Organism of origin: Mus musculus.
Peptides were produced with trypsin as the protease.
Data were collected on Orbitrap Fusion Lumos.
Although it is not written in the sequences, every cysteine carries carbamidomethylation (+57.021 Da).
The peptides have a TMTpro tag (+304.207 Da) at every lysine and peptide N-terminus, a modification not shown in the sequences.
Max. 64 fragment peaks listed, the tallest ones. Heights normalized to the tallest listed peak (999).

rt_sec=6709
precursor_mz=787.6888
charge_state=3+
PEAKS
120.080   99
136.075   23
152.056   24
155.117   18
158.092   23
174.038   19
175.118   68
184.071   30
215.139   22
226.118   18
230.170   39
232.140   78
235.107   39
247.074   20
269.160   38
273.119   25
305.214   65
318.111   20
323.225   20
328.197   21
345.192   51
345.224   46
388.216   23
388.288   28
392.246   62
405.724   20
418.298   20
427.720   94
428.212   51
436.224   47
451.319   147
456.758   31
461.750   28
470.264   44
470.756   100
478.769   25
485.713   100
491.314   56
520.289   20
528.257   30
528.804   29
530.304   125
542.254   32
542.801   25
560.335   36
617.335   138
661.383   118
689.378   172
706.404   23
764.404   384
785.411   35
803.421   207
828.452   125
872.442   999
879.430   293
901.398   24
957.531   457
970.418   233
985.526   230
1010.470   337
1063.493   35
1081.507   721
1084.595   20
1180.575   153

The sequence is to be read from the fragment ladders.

The precursor at m/z 787.6888, charge 3+, has a neutral mass of 2360.045 Da.

Stepping through the y ions from the C-terminus, beginning from water plus a proton (19.018):
y1 175.118: +156.100 = R
y2 232.140: +57.022 = G
y3 345.224: +113.084 = L/I
y5 530.304: +185.080 = a mass that would fit A + N, or G + Q
y6 617.335: +87.031 = S
y7 764.404: +147.069 = F
y8 879.430: +115.026 = D
y9 1010.470: +131.040 = M
y10 1081.507: +71.037 = A
y11 1180.575: +99.068 = V
Final y -> MH+: 1180.48 = an unassigned stretch

We read the b series from the N-terminus, starting from a proton (1.007):
b1 392.246: +391.239 = S with the terminal +304.21
b2 491.314: +99.068 = V
b 901.398: +410.084 = an unassigned stretch

Given the precursor mass, the b ion at 901.398 and the y ion at 1180.575 break bonds that are 280.09 apart: an unassigned stretch

From these steps alone: SV[gap 410.084][gap 280.09]VAMDFS[gap 185.080]LGR. Each L may be isoleucine.

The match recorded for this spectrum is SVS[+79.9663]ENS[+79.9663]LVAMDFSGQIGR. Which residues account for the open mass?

410.084: S[+79.9663]EN, 410.084 by calculation
280.09: S[+79.9663]L, 280.082 by calculation
185.080: GQ, 185.080 by calculation
Total: 2360.045 Da calculated, 2360.045 Da from the precursor.

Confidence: almost certain
Ions assigned:
* 120.080 = imm(F)
* 158.092 = y1-NH3
* 175.118 = y1
* 232.140 = y2
* 235.107 = int FS
* 247.074 = int MD
* 273.119 = int SGQ
* 305.214 = whole tag
* 318.111 = int AMD
* 328.197 = y3-NH3
* 345.224 = y3
* 392.246 = b1
* 491.314 = b2
* 530.304 = y5
* 560.335 = b3-H3PO4
* 617.335 = y6
* 689.378 = b4-H3PO4
* 764.404 = y7
* 803.421 = b5-H3PO4
* 879.430 = y8
* 901.398 = b5
* 970.418 = b6-H3PO4
* 1010.470 = y9
* 1063.493 = y10-H2O
* 1081.507 = y10
* 1180.575 = y11